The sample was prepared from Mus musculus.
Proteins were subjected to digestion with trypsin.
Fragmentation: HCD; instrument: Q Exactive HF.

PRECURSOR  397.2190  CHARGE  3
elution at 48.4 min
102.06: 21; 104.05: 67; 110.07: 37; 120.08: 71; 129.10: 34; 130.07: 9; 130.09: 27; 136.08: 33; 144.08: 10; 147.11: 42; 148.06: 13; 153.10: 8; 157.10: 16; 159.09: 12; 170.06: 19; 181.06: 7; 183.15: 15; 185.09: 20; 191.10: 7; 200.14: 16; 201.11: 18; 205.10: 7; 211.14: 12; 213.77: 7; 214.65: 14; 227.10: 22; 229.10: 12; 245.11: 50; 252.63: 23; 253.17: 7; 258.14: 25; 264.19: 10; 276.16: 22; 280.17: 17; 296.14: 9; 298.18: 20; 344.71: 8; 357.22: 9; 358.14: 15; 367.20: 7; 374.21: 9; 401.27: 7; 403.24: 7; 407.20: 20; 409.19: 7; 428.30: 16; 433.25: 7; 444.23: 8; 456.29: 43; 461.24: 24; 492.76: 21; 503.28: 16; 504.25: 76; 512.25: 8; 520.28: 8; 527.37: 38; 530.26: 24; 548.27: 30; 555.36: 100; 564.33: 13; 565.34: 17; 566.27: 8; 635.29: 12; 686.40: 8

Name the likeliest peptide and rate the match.
LRSVVMPMEK
P(correct): 0.99

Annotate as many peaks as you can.
b5 555.36
y4 504.25
Imm-M 104.05
b4 456.29
y1 147.11
a5 527.37
y1-H2O 129.10
y1-NH3 130.09
y2-H2O 258.14
y4++ 252.63
y2 276.16
Imm-E 102.06
y3 407.20
a4 428.30
int. PME 358.14
y5 635.29
b3 357.22
b6 686.40
b2-NH3 253.17

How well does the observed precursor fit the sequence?
Theoretical m/z 397.2192; mass error -0.6 ppm.

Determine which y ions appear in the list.
y1, y2, y3, y4 and y5.

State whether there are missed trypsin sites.
The peptide has 1, after R2.